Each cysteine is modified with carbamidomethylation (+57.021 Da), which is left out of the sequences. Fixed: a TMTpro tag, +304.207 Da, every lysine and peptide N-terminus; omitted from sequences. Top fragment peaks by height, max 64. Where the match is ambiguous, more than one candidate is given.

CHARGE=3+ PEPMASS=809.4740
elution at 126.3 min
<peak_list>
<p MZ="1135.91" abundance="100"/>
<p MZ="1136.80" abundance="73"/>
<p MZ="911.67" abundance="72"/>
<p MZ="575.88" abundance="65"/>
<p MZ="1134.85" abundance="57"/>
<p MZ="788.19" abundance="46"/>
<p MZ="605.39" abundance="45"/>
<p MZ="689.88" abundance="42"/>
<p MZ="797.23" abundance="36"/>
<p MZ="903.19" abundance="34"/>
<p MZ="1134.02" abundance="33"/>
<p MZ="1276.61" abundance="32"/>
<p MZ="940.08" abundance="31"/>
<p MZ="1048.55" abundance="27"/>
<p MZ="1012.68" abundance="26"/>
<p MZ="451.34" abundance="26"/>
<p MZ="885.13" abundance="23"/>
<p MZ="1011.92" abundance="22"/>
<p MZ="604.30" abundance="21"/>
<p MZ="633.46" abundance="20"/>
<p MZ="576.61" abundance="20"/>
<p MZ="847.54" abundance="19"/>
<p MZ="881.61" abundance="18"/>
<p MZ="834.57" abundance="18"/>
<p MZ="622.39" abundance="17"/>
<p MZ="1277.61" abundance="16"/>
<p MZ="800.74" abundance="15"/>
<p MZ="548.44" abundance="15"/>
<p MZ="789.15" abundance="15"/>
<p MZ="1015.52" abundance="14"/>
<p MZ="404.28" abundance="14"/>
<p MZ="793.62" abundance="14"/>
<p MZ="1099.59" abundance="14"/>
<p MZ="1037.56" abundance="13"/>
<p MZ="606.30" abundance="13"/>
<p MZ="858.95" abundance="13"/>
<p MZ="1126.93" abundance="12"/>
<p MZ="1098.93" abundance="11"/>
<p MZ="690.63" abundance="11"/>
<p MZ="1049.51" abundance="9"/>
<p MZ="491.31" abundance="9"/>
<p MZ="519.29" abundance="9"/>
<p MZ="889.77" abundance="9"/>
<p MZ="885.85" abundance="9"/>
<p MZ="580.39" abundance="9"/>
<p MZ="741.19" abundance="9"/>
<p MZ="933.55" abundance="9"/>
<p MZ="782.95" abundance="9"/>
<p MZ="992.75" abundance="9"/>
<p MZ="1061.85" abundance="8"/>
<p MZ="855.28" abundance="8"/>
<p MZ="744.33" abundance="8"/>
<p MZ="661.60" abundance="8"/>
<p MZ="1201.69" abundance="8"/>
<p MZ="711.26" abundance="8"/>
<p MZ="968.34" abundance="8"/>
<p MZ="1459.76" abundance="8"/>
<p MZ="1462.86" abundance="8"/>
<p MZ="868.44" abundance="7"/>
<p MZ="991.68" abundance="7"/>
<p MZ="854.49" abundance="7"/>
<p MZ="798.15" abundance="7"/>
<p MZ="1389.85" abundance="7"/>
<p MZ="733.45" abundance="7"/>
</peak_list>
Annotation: 451.34 = y1 +K, 548.44 = y2 +P, 605.39 = y3 +G, 575.88 = y5++ +LK, 633.46 = y6++ +N[+0.9840], 689.88 = y7++ +L, 797.23 = y9++ +VD, 854.49 = y10++ +D, 903.19 = y11++ +P, 404.28 = b1 +V, 491.31 = b2 +S, 622.39 = b3 +M, 834.57 = b5 +PD, 933.55 = b6 +V, 1048.55 = b7 +D, 1276.61 = b9 +LN[+0.9840], 1389.85 = b10 +L, 911.67 = b11++ +K, 940.08 = b12++ +G, 788.19 = y9-H2O++, 604.30 = b3-H2O, 606.30 = y3 iso1, 1049.51 = b7 iso1, 1277.61 = b9 iso1
Ranked matches:
#1 VSMPDVDLN[+0.9840]LKGPK	very high, 99%
Molecular formula: C90[13C]21H187N19[15N]6O31S; Calculated monoisotopic mass: 2425.4072 Da; Precursor error: -2.9 ppm; From protein: Neuroblast differentiation-associated protein AHNAK (AHNAK, Q09666); Location: 1781-1794; Neutral mass: 2425.400 Da; Order not fixed by the main ion series: none

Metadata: The sample derives from Homo sapiens. Recorded for this sample: strain: HEK293A; material: cells; extract: streptavidin pulldown of biotinylated proteins; multiplexed conditions: Galphaq(Q209L)-TurboID, Galphaq(wild type)-TurboID, TurboID-CaaX control. The digest was prepared with trypsin. The peptide ions were fragmented by CID; the mass spectrometer was Orbitrap Fusion. Fragments were measured at unit resolution, so match them within 0.5 m/z.